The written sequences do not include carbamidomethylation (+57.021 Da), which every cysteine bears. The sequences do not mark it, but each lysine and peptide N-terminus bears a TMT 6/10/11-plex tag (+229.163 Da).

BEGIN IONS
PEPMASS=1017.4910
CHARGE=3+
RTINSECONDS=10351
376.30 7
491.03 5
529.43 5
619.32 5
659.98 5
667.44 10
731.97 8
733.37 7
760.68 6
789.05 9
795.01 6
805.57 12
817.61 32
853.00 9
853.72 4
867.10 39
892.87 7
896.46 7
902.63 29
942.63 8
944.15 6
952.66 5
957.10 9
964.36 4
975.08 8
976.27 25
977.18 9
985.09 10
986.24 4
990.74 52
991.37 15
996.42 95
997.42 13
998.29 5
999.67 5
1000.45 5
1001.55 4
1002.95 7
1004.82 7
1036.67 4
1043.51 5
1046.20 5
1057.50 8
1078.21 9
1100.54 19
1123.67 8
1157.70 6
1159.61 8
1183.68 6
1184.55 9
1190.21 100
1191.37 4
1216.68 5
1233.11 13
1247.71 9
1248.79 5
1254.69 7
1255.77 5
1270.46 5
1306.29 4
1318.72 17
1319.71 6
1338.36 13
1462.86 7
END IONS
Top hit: VTYLVHDFEEGGGVAM[+15.9949]GM[+15.9949]YNQDK (prob. 99%)
Modified residues: oxidation on M16 and oxidation on M18
Elemental formula: C128[13C]8H206N30[15N]2O43S2
Calculated mass: 3049.4567 Da
Cleavages seen: 16 of 22
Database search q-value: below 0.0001
Order not fixed by the main ion series: V1-V5, F8-E9, Q21-D22
Marked peaks: 376.30 y1, 529.43 b7²⁺, 619.32 y3, 659.98 y9²⁺, 667.44 b9²⁺, 731.97 b10²⁺, 733.37 y4, 760.68 b11²⁺, 789.05 b12²⁺, 795.01 y13²⁺, 805.57 b5, 817.61 b13²⁺, 867.10 b14²⁺, 896.46 y5, 902.63 b15²⁺, 942.63 b6, 976.27 b16²⁺, 1004.82 b17²⁺, 1043.51 y6, 1057.50 b7, 1078.21 b18²⁺, 1100.54 y7, 1123.67 y18²⁺, 1159.61 b19²⁺, 1216.68 b20²⁺, 1247.71 y8, 1248.79 y8+i, 1318.72 y9, 1319.71 y9+i, 1338.36 b22²⁺, 1462.86 b10

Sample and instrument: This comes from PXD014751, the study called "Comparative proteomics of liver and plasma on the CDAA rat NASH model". The sample was obtained from Rattus norvegicus. Recorded for this sample: strain: Han Wistar (RjHan:WI); time: 12 weeks on diet; diet: CDAA and CSAA animals mixed in one TMT plex. The proteins were cleaved with trypsin. MS/MS on Orbitrap Fusion Lumos, fragmentation by CID. Expect fragment mass errors of up to 0.5 m/z.